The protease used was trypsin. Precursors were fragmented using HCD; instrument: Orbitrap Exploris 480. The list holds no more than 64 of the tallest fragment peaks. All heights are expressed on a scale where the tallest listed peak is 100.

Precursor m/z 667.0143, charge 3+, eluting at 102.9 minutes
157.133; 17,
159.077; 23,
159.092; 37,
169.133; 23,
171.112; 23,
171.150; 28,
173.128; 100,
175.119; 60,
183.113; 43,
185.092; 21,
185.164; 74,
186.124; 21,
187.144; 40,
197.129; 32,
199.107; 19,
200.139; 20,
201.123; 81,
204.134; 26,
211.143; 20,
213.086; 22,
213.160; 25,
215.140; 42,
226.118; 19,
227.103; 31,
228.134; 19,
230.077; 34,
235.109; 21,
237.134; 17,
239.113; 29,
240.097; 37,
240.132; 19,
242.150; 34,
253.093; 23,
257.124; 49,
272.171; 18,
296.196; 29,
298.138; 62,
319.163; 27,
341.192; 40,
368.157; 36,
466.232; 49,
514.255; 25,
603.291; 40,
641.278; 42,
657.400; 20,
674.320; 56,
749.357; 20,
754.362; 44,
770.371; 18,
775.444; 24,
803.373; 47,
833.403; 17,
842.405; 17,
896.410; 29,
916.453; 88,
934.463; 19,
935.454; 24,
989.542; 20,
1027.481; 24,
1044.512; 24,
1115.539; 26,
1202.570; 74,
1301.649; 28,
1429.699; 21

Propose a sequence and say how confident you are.
VTLQQQVSAQLEAHFGDK
Estimated probability: 98%

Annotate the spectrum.
173.128	a2
183.113	b2-H2O
201.123	b2
296.196	b3-H2O
319.163	y3
466.232	y4
514.255	y9-NH3^2
603.291	y5
674.320	y6
770.371	y14-H2O^2
803.373	y7
916.453	y8
1027.481	y9-NH3
1044.512	y9
1115.539	y10
1202.570	y11
1301.649	y12
1429.699	y13